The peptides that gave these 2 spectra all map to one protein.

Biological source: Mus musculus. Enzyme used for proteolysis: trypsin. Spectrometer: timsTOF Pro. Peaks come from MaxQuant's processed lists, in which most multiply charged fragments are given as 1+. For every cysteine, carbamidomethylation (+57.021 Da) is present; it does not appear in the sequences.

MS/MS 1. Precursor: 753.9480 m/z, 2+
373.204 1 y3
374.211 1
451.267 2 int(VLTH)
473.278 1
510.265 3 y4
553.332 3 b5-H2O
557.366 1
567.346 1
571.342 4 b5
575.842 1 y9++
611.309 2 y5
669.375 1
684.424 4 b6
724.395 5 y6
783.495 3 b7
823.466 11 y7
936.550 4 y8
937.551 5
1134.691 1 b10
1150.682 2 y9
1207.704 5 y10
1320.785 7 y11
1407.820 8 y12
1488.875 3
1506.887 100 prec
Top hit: VSLGK[+86.0368]LVLTHPEK - 90%

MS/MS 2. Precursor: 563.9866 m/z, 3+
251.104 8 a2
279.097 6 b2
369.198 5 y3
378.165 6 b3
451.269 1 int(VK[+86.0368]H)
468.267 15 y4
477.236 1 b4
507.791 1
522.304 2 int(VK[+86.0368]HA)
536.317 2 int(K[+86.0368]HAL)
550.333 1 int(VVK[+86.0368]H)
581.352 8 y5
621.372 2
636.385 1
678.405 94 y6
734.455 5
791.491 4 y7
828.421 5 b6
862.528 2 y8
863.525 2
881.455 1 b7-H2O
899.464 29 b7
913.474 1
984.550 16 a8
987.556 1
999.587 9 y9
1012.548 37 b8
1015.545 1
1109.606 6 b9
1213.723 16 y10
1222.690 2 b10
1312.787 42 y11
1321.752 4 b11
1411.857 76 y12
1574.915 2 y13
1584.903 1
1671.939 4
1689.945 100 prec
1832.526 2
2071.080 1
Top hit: DYVVK[+86.0368]HALPLVGHR - 90%

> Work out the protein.
Protein disulfide-isomerase A4 (Pdia4, P08003).

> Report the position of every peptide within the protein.
VSLGKLVLTHPEK (343-355), DYVVKHALPLVGHR (380-393).

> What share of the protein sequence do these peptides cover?
27 of 638 residues, which is 4%.